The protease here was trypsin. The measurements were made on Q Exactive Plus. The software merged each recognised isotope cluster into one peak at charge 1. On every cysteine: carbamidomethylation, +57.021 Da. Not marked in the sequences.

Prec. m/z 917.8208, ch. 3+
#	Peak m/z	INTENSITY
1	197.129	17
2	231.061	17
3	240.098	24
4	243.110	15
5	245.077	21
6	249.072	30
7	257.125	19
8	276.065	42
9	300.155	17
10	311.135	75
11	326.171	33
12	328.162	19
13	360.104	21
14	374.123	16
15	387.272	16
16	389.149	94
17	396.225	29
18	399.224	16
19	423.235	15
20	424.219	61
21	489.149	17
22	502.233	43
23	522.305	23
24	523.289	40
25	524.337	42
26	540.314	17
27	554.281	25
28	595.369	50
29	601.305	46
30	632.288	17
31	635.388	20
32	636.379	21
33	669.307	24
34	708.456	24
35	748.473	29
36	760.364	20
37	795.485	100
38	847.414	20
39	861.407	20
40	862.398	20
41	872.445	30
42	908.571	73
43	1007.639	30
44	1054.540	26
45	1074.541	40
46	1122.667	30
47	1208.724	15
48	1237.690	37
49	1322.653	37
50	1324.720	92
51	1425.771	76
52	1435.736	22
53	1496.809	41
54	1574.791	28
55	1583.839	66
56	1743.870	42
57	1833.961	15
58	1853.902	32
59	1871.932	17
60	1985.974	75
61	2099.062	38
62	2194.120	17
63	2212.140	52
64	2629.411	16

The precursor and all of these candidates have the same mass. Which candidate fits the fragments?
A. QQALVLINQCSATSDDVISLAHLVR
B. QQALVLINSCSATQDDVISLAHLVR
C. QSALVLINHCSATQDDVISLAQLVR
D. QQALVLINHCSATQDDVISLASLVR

The answer is A, QQALVLINQCSATSDDVISLAHLVR. Matched b and y ions per candidate: 21 for A, 16 for B, 1 for C and 8 for D.

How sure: near certain, 99%
Assignments:
- 231.061: int(DD)
- 240.098: b2-NH3
- 243.110: int(NQ)
- 257.125: b2
- 311.135: b3-NH3
- 328.162: b3
- 387.272: y3
- 423.235: b4-H2O
- 424.219: b4-NH3
- 522.305: b5-H2O
- 523.289: b5-NH3
- 540.314: b5
- 595.369: y5
- 635.388: b6-H2O
- 708.456: y6
- 748.473: b7-H2O
- 795.485: y7
- 872.445: y16^2+
- 908.571: y8
- 1007.639: y9
- 1122.667: y10
- 1237.690: y11
- 1324.720: y12
- 1425.771: y13
- 1496.809: y14
- 1583.839: y15
- 1743.870: y16
- 1871.932: y17
- 1985.974: y18
- 2099.062: y19
- 2194.120: y20-H2O
- 2212.140: y20